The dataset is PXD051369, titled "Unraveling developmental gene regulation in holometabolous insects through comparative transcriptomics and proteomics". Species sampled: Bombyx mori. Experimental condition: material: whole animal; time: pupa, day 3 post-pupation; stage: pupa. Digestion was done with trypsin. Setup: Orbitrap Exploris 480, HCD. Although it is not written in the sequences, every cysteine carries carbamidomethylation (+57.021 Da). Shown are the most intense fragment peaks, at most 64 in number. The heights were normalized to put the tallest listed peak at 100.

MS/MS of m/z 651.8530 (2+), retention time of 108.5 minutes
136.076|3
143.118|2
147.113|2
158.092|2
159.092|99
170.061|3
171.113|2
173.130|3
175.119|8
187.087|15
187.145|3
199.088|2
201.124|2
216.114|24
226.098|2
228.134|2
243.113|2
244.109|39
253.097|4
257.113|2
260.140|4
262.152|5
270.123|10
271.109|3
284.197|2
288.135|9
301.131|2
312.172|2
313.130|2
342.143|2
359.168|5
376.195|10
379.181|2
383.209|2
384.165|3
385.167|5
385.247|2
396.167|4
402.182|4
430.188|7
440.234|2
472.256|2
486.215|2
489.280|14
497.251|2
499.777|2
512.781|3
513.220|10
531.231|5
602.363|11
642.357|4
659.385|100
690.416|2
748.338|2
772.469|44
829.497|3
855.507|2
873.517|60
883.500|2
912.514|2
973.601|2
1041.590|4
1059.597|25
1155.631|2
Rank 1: GWWTIGLINSR (very high, 99%)
Modifications: none
Formula: C61H91N17O15
Calculated mass: 1301.6881 Da
Share of listed intensity explained: 83%
Backbone bonds with an ion: 9 of 10
Protein's organism: Bombyx mori
Measured neutral mass: 1301.691 Da
Matched peaks:
136.076|3 (n/a)
143.118|2 (internal-IG-CO)
147.113|2 (n/a)
158.092|2 (y1-NH3)
159.092|99 (imm. W)
170.061|3 (n/a)
171.113|2 (internal-IG)
173.130|3 (n/a)
175.119|8 (y1)
187.087|15 (n/a)
187.145|3 (n/a)
199.088|2 (n/a)
201.124|2 (n/a)
216.114|24 (a2)
226.098|2 (b2-H2O)
228.134|2 (internal-IN)
243.113|2 (n/a)
244.109|39 (b2)
253.097|4 (n/a)
257.113|2 (n/a)
260.140|4 (internal-WT-CO)
262.152|5 (y2)
270.123|10 (internal-WT-H2O)
271.109|3 (n/a)
284.197|2 (internal-IGL)
288.135|9 (internal-WT)
301.131|2 (n/a)
312.172|2 (n/a)
313.130|2 (n/a)
342.143|2 (n/a)
359.168|5 (y3-NH3)
376.195|10 (y3)
379.181|2 (n/a)
383.209|2 (n/a)
384.165|3 (n/a)
385.167|5 (n/a)
385.247|2 (internal-TIGL)
396.167|4 (n/a)
402.182|4 (n/a)
430.188|7 (b3)
440.234|2 (n/a)
472.256|2 (y4-NH3)
486.215|2 (n/a)
489.280|14 (y4)
497.251|2 (n/a)
499.777|2 (n/a)
512.781|3 (n/a)
513.220|10 (b4-H2O)
531.231|5 (n/a)
602.363|11 (y5)
642.357|4 (y6-NH3)
659.385|100 (y6)
690.416|2 (n/a)
748.338|2 (n/a)
772.469|44 (y7)
829.497|3 (n/a)
855.507|2 (y8-H2O)
873.517|60 (y8)
883.500|2 (n/a)
912.514|2 (n/a)
973.601|2 (n/a)
1041.590|4 (y9-H2O)
1059.597|25 (y9)
1155.631|2 (n/a)